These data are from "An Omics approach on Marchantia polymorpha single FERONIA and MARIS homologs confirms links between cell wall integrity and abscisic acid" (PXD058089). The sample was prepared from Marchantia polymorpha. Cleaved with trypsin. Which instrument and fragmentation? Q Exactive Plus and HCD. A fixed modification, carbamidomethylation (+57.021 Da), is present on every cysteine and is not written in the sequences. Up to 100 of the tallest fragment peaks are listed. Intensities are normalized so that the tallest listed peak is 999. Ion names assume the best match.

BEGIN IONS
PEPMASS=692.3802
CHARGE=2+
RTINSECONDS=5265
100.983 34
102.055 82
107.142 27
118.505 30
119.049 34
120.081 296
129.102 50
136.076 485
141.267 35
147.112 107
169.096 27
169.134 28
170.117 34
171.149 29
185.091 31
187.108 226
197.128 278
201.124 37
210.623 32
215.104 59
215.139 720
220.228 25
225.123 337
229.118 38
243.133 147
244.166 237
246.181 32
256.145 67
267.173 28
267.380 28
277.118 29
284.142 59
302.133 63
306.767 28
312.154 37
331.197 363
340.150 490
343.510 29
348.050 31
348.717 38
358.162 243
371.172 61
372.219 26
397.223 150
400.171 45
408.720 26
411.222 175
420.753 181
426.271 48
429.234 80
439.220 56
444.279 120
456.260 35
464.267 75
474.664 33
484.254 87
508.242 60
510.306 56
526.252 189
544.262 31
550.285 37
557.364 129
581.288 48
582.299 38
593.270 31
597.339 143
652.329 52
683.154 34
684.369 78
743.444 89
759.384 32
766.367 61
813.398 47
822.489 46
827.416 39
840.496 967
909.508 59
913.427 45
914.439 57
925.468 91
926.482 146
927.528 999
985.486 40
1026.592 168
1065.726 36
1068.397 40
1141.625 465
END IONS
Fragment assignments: 147.112 y1+ | 244.166 y2+ | 331.197 y3+ | 444.279 y4+ | 557.364 y5+ | 743.444 y6+ | 840.496 y7+ | 420.753 y7++ | 927.528 y8+ | 464.267 y8++ | 1026.592 y9+ | 1141.625 y10+ | 243.133 b2+ | 358.162 b3+ | 544.262 b5+ | 129.102 y1-H2O+ | 426.271 y4-H2O+ | 822.489 y7-H2O+ | 909.508 y8-H2O+ | 225.123 b2-H2O+ | 340.150 b3-H2O+ | 439.220 b4-H2O+ | 526.252 b5-H2O+ | 102.055 a1+ | 215.139 a2+ | 169.096 internal-VS-H2O | 185.091 internal-SP | 187.108 internal-VS | 201.124 internal-LS | 215.104 internal-DV | 229.118 internal-LD | 302.133 internal-DVS | 371.172 internal-SPW | 397.223 internal-PWL | 484.254 internal-SPWL | 510.306 internal-PWLL | 597.339 internal-PWLLS
Proposed sequence: ELDVSPWLLSPK
P(correct): 99%
Modified residues: none | Formula: C65H102N14O19 | Theoretical neutral mass: 1382.7446 Da | Error: +0.9 ppm | Share of listed intensity explained: 70% | Cleavages seen: 10 of 11 | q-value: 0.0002 | Protein match: ATP-grasp domain-containing protein (Mp_5g20000, A0AAF6BK97) | Residues: 543-554 | Protein's organism: Marchantia polymorpha | Observed mass: 1382.746 Da | Residues the ladder does not order: E1-L2